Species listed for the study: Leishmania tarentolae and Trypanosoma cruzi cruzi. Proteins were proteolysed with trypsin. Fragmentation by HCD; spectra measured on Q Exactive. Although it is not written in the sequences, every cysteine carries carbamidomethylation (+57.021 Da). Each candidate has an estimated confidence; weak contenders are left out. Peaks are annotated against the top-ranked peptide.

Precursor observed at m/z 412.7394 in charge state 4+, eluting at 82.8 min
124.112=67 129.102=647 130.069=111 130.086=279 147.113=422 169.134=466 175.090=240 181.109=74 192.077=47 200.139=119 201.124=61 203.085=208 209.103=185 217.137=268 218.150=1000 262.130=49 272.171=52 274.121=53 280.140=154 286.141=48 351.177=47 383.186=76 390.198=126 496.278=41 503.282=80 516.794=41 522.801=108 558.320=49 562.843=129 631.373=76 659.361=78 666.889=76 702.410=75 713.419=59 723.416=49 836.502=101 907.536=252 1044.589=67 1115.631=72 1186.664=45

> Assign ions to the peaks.
y1 (147.11); y2 (218.15); y4 (390.20); y5 (503.28); y7 (713.42); y11 2+ (562.84); y12 2+ (631.37); y13 2+ (666.89); y14 2+ (702.41); b10 2+ (516.79); y1-H2O (129.10); y1-NH3 (130.09); y2-H2O (200.14); y2-NH3 (201.12); a2 (217.14); MA-CO internal (175.09); AH-CO internal (181.11); MA internal (203.09); AH internal (209.10); MAA internal (274.12); AAH internal (280.14); LGD internal (286.14); AAHA internal (351.18); PLLGD internal (496.28)

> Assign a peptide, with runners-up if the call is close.
IMAAHALRAPLLGDAK
Confidence: confident, 99%

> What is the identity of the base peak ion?
Peak m/z 218.150 -> y2: the last 2 residues (AK), charge 1+.

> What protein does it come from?
Pseudouridylate synthase RPUSD4, mitochondrial (LtaPh_0102800, A0A640K7I0, Leishmania tarentolae), residues 324 to 339.